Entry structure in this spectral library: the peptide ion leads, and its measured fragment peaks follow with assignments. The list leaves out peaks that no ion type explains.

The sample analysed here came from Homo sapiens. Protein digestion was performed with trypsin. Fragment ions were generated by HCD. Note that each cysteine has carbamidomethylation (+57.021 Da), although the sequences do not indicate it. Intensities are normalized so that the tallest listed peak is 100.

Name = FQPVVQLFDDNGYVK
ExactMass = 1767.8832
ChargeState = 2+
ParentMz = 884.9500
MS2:
  101.07(5) "imm. Q"
  120.08(100) "imm. F"
  129.10(34) "y1-H2O"
  130.09(6) "y1-NH3"
  136.08(36) "imm. Y"
  147.11(12) "y1"
  246.18(5) "y2"
  259.11(10) "b2-NH3"
  276.13(19) "b2"
  296.20(12) "int(PVV)"
  341.22(3) "int(VQL)"
  424.25(12) "int(QPVV)"
  466.27(10) "y4"
  537.34(4) "int(PVVQL)"
  580.31(9) "y5"
  695.34(6) "y6"
  957.43(17) "y8"
  1070.52(10) "y9"
  1181.55(11) "y10-NH3"
  1297.64(10) "y11"
//
P(correct): 99%

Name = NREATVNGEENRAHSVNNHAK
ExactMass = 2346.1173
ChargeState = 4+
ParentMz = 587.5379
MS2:
  110.07(45) "imm. H"
  129.10(16) "y1-H2O"
  130.09(9) "y1-NH3"
  147.11(14) "y1"
  172.07(2) "int(NG)"
  187.07(2) "int(GE)"
  209.10(5) "int(AH)"
  214.12(2) "int(VN)"
  218.15(15) "y2"
  254.12(6) "b2-NH3"
  271.15(5) "b2"
  355.21(10) "y3"
  372.20(2) "a3"
  400.19(6) "b3"
  443.24(2) "a4"
  469.25(2) "y4"
  471.23(21) "b4"
  544.29(11) "a5"
  554.27(45) "b5-H2O"
  566.27(4) "y5-NH3"
  572.28(100) "b5"
  583.30(20) "y5"
  643.35(14) "a6"
  653.34(5) "b6-H2O"
  671.35(46) "b6"
  682.36(8) "y6"
  753.36(2) "y13^2"
  769.40(20) "y7"
  785.39(6) "b7"
  830.39(2) "y15-NH3^2"
  838.89(4) "y15^2"
  842.41(6) "b8"
  906.46(2) "y8"
  971.45(2) "b9"
//
P(correct): 99%

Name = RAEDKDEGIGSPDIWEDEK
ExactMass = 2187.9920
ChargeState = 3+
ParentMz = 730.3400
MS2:
  129.10(29) "y1-H2O"
  130.09(7) "y1-NH3"
  143.12(19) "int(GI-CO)"
  147.11(25) "y1"
  159.09(17) "imm. W"
  171.11(4) "int(GI)"
  187.07(8) "int(EG)"
  213.09(23) "int(PD)"
  217.08(4) "int(ED-CO)"
  245.08(7) "int(ED)"
  258.15(31) "y2-H2O"
  276.16(41) "y2"
  300.12(6) "int(SPD)"
  302.10(4) "int(DEG)"
  326.17(9) "int(PDI)"
  357.19(5) "b3"
  391.18(16) "y3"
  472.21(37) "b4"
  502.22(4) "y4-H2O"
  520.23(24) "y4"
  600.31(6) "b5"
  706.30(40) "y5"
  715.34(25) "b6"
  756.32(7) "int(PDIWED)"
  819.39(21) "y6"
  844.38(7) "b7"
  901.40(18) "b8"
  934.42(8) "y7"
  1014.48(7) "b9"
  1031.47(84) "y8"
  1118.50(21) "y9"
  1140.53(15) "b11-H2O"
  1157.51(7) "y10-H2O"
  1158.53(19) "b11"
  1175.53(100) "y10"
//
P(correct): 99%

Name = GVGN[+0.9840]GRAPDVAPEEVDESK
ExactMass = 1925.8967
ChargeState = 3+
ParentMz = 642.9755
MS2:
  102.06(8) "imm. E"
  129.10(100) "a2"
  130.09(5) "y1-NH3"
  147.11(8) "y1"
  157.10(24) "b2"
  199.11(7) "int(PE-CO)"
  217.08(3) "int(ES)"
  227.10(9) "int(PE)"
  234.15(17) "y2"
  245.08(4) "int(DE)"
  345.18(5) "y3-H2O"
  356.14(8) "int(PEE)"
  363.19(7) "y3"
  466.71(34) "y8^2"
  478.21(8) "y4"
  570.24(6) "int(PEEVD)"
  577.28(6) "y5"
  636.97(4) "precursor-H2O^3"
  699.28(3) "int(PEEVDE)"
  706.33(9) "y6"
  799.88(7) "y15^2"
  825.39(16) "b9"
  835.37(10) "y7"
  857.40(4) "y16^2"
  877.40(3) "y17-NH3^2"
  885.91(37) "y17^2"
  924.46(9) "b10"
  932.42(40) "y8"
  995.49(18) "b11"
  1003.46(5) "y9"
//
P(correct): 99%